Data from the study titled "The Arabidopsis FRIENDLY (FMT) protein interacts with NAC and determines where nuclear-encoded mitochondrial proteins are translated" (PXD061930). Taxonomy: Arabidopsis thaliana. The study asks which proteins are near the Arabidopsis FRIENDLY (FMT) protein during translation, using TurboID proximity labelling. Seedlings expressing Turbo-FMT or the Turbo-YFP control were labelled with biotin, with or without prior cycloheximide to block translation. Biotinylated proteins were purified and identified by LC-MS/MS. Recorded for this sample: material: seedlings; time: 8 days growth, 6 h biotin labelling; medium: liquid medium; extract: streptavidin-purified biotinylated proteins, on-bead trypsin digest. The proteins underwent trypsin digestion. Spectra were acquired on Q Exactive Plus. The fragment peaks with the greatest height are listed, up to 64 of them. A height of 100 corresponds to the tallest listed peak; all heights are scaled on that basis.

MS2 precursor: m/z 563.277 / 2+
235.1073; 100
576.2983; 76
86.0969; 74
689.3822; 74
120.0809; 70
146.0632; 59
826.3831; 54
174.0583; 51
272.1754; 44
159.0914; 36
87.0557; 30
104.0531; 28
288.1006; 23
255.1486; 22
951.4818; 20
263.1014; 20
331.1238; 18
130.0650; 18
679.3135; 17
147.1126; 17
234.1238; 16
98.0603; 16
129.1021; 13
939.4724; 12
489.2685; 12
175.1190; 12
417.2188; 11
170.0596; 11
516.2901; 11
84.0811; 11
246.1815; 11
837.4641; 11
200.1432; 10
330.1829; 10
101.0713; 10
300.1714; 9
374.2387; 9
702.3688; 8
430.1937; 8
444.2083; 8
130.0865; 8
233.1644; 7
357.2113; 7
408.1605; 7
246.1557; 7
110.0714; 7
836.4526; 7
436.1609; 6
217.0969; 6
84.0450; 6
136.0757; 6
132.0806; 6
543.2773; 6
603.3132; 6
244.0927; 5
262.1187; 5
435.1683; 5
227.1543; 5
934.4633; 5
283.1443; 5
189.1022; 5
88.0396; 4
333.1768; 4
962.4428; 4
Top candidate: WLFFDNQR
Confidence: very high
Could also be: nothing close
PTMs: none
Chemical formula: C54H72N14O13
Monoisotopic mass: 1124.5403 Da
Explained intensity: 38%
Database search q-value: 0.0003
Residues the ladder does not order: F4-D5, N6-Q7
Assignments: {"y1": 175.1190, "y3": 417.2188, "y5": 679.3135, "y6": 826.3831, "y7": 939.4724, "b2": 300.1714, "b4-H2O": 576.2983, "a2": 272.1754, "immonium Q-NH3": 84.0450, "immonium L/I": 86.0969, "immonium N": 87.0557, "immonium D": 88.0396, "immonium Q": 101.0713, "immonium F": 120.0809, "immonium W": 159.0914}